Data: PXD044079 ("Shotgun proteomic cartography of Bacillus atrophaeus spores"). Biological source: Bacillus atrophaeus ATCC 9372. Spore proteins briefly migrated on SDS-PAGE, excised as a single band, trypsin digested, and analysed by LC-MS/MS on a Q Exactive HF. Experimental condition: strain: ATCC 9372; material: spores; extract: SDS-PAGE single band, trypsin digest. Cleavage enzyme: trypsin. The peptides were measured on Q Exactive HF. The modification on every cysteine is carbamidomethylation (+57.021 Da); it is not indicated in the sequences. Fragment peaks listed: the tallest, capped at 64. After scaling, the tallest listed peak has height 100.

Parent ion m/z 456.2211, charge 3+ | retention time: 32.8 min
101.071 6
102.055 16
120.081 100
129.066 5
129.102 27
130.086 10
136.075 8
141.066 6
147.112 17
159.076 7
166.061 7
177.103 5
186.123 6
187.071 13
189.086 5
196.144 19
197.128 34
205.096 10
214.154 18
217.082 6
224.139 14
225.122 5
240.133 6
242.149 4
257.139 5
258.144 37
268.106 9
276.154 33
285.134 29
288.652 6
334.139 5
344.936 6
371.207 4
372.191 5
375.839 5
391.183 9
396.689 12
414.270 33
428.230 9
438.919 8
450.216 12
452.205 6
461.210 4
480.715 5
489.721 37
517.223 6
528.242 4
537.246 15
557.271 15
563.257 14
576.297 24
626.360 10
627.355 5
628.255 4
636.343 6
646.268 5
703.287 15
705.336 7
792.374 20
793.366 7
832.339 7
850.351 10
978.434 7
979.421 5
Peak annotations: 147.112 y1 +K, 276.154 y2 +E, 391.183 y3 +D, 576.297 y5 +GK, 288.652 y5²⁺, 705.336 y6 +E, 792.374 y7 +S, 396.689 y7²⁺, 461.210 y8²⁺ +E, 978.434 y9 +G, 489.721 y9²⁺, 563.257 y10²⁺ +F, 375.839 y10³⁺, 242.149 b2 +QL, 129.102 y1-H2O, 130.086 y1-NH3, 258.144 y2-H2O, 452.205 y8-H2O²⁺, 480.715 y9-H2O²⁺, 224.139 b2-H2O, 225.122 b2-NH3, 371.207 b3-H2O, 372.191 b3-NH3, 428.230 b4-H2O, 557.271 b5-H2O, 537.246 b10-H2O²⁺, 101.071 a1, 214.154 a2, 450.216 precursor-H2O³⁺, 159.076 internal GE-CO, 177.103 internal FG-CO, 186.123 internal GK, 187.071 internal GE, 189.086 internal ES-CO, 205.096 internal FG, 217.082 internal ES, 334.139 internal FGE, 102.055 immonium E, 120.081 immonium F
Match: QLFGESEGKDEK
Confidence in the match: 99%
PTMs: none
Molecular formula: C58H91N15O23
Precursor mass error: +0.2 ppm
Protein: Glucose-6-phosphate isomerase (pgi, A0ABM5M0D8)
Order not shown by the fragments: Q1-L2, G8-K9